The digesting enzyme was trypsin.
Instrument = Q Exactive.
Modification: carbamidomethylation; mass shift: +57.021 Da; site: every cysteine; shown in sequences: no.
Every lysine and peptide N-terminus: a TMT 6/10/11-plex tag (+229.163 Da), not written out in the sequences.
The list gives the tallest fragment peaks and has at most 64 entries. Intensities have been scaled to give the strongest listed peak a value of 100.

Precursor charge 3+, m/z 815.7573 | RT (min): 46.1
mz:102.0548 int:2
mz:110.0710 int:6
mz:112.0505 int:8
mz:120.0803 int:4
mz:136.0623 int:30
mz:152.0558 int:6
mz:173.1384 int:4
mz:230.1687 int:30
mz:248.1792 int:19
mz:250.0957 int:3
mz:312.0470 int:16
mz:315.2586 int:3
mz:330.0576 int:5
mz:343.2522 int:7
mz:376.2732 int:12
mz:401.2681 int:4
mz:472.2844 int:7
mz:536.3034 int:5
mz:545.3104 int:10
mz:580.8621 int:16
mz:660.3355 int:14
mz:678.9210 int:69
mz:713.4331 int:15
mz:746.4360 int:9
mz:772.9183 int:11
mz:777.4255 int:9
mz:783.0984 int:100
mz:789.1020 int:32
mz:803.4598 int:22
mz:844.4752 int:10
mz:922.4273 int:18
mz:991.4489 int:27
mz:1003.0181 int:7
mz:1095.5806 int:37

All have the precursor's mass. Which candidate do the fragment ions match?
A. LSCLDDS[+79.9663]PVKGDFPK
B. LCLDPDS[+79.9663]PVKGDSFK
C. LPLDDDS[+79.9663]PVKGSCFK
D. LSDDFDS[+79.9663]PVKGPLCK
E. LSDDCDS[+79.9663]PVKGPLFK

D
Series b and y, matched ions: 2 for A, 2 for B, 2 for C, 10 for D and 4 for E.

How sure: 99%
Ions assigned: 376.2732 -> y1, 536.3034 -> y2, 746.4360 -> y4, 803.4598 -> y5, 580.8621 -> y6++, 678.9210 -> y8++, 343.2522 -> b1, 545.3104 -> b3, 660.3355 -> b4, 922.4273 -> b6, 713.4331 -> y9-H3PO4++, 844.4752 -> y11-H3PO4++, 1003.0181 -> y14-H3PO4++, 991.4489 -> b7-H3PO4, 772.9183 -> b10-H3PO4++, 315.2586 -> a1, 783.0984 -> precursor-H3PO4+++, 120.0803 -> immonium F, 230.1687 -> tag ion